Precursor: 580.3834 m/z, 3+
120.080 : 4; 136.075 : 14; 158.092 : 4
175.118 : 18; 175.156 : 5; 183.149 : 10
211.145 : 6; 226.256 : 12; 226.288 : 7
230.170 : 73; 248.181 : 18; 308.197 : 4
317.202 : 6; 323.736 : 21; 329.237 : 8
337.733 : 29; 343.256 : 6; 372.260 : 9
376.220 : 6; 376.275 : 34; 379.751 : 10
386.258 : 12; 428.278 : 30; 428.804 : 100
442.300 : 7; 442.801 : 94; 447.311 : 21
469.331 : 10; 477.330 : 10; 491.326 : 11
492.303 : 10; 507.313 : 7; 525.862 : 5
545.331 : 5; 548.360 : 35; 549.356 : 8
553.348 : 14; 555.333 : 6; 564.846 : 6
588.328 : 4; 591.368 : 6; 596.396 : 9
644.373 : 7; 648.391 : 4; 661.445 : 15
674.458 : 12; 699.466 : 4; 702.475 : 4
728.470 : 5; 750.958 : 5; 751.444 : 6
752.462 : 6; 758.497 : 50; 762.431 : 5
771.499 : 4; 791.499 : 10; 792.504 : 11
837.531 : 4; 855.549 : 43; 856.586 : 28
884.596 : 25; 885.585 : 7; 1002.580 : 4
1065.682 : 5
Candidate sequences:
* [TMT6plex]-SK[TMT6plex]PLPPLTAK[TMT6plex] (prob. 0.99)
Mods: a TMT 6/10/11-plex tag on the N-terminus, a TMT 6/10/11-plex tag on K2 and a TMT 6/10/11-plex tag on K10
Calculated mass: 1738.1325 Da
Error: -2.4 ppm
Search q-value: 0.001
Taxon: Homo sapiens
Precursor neutral mass: 1738.128 Da
Termini: one end was not made by the enzyme
Stretches of unproven order: none
Ion assignments: 183.15 = int. PL-CO, 211.15 = int. PL, 230.17 = whole tag, 308.20 = int. PLP, 317.20 = b1, 337.73 = b2^2+, 376.28 = y1, 379.75 = y5^2+, 386.26 = b3^2+, 428.28 = y6^2+, 442.80 = b4^2+, 447.31 = y2, 491.33 = b5^2+, 548.36 = y3, 596.40 = b7^2+, 661.45 = y4, 674.46 = b2, 758.50 = y5, 837.53 = y6-H2O, 855.55 = y6, 884.60 = b4, 1065.68 = y8

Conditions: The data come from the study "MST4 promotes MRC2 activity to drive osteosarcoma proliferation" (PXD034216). Species of origin: Homo sapiens. Sample details: strain: SaOS-2; material: osteosarcoma cells; tmt mix: MST4 overexpression and empty vector control, three replicates each. For digestion, trypsin was used. Measured on Orbitrap Fusion (HCD).